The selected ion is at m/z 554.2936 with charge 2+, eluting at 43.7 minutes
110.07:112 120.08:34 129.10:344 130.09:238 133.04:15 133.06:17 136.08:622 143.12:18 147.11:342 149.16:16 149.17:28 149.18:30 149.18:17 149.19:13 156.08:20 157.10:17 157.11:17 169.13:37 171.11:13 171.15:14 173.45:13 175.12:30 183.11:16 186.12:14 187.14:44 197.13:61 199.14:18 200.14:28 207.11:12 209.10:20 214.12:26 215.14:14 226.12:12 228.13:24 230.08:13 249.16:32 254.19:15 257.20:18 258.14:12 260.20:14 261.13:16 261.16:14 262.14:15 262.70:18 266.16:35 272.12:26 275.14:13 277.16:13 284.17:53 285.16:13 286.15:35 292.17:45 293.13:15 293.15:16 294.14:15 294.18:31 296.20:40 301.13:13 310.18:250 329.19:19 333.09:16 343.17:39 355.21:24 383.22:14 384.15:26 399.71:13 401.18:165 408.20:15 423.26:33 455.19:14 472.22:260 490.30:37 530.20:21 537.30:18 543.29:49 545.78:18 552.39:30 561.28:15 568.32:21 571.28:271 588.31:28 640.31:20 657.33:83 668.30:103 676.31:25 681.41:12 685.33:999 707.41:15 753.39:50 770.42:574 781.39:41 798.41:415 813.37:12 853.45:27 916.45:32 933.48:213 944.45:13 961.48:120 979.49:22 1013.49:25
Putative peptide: REDAVNLYK (99%)
Modifications: none
Precursor error: +0.6 ppm
Matched intensity: 79%
Cleavages seen: 6 of 8
Protein's organism: Fusobacterium nucleatum
Order not fixed by the main ion series: R1-D3
Matched peaks: 685.33 = b6+ | 136.08 = imm. Y | 770.42 = a7+ | 798.41 = b7+ | 129.10 = y1-H2O+ | 147.11 = y1+ | 571.28 = b5+ | 472.22 = b4+ | 310.18 = y2+ | 130.09 = y1-NH3+ | 933.48 = a8+ | 401.18 = b3+ | 961.48 = b8+ | 668.30 = b6-NH3+ | 657.33 = a6+ | 543.29 = a5+ | 292.17 = y2-H2O+ | 781.39 = b7-NH3+ | 343.17 = b6++ | 423.26 = y3+ | 249.16 = LY-CO internal | 200.14 = NL-CO internal | 214.12 = VN internal | 384.15 = b3-NH3+ | 228.13 = NL internal | 143.12 = AV-CO internal | 537.30 = y4+ | 545.78 = p-NH3++ | 293.15 = y2-NH3+ | 707.41 = y6+ | 455.19 = b4-NH3+ | 186.12 = VN-CO internal | 171.11 = AV internal | 944.45 = b8-NH3+ | 285.16 = AVN internal | 399.71 = b7++ | 277.16 = LY internal

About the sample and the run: Biological source: Fusobacterium nucleatum subsp. nucleatum ATCC 23726. Conditions of this sample: strain: ATCC 23726; material: cells; genome: NZ_CP028109.1. The protein sample was treated with trypsin for digestion. The instrument in this experiment was Orbitrap Fusion; ions were fragmented by HCD.